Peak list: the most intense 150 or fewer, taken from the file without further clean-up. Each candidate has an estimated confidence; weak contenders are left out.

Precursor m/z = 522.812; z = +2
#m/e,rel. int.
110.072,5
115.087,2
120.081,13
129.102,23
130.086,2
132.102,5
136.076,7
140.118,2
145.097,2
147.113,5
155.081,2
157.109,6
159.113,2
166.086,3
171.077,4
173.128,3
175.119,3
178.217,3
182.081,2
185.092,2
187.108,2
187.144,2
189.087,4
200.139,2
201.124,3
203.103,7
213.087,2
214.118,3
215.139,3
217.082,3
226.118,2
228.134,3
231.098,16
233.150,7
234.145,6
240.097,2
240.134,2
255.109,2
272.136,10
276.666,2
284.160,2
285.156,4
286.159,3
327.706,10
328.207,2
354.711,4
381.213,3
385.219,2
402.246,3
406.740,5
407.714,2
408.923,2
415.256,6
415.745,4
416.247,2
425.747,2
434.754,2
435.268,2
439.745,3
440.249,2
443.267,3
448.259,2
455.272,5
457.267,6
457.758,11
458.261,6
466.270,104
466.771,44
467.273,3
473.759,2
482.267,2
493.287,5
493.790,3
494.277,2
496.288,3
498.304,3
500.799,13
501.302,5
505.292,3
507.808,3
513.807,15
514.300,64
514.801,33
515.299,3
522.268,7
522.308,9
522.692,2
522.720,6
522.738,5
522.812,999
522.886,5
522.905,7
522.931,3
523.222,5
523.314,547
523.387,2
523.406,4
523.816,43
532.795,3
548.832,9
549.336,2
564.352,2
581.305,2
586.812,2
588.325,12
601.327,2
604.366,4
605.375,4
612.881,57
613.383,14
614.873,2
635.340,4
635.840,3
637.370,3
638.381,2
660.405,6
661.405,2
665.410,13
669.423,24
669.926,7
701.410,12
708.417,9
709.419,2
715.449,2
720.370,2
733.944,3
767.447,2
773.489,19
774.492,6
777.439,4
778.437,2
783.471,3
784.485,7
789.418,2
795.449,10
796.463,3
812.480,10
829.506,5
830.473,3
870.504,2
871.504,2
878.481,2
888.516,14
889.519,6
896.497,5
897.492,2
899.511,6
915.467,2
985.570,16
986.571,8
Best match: RDILRASTL
Confidence: near certain
Not ruled out: none in contention
Monoisotopic mass: 1043.6087 Da
Intensity explained: 49%
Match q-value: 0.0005
Precursor neutral mass: 1043.609 Da
Labelled peaks:
y1: 132.102
y2-H2O: 215.139
y2: 233.150
b2-NH3: 255.109
b2: 272.136
b5++: 327.706
b5++ iso1: 328.207
b6-NH3++: 354.711
b3: 385.219
b7++: 406.740
b8-H2O++: 448.259
b8++: 457.267
b4: 498.304
p-H2O++: 513.807
p-NH3++: 514.300
p-NH3++ iso1: 514.801
p-NH3++ iso2: 515.299
p++: 522.812
y6: 660.405
y6 iso1: 661.405
b6-NH3: 708.417
b6-NH3 iso1: 709.419
y7: 773.489
y7 iso1: 774.492
a7: 784.485
b7-NH3: 795.449
b7: 812.480
y8-H2O: 870.504
y8-H2O iso1: 871.504
y8: 888.516
y8 iso1: 889.519
b8-NH3: 896.497
b8-NH3 iso1: 897.492

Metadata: Taxon: Homo sapiens. Conditions of this sample: extract: HLA-I bound peptides (immunoprecipitation). No enzymatic digestion preceded the measurement of these peptides. Fragmentation: HCD; instrument: Orbitrap Fusion Lumos.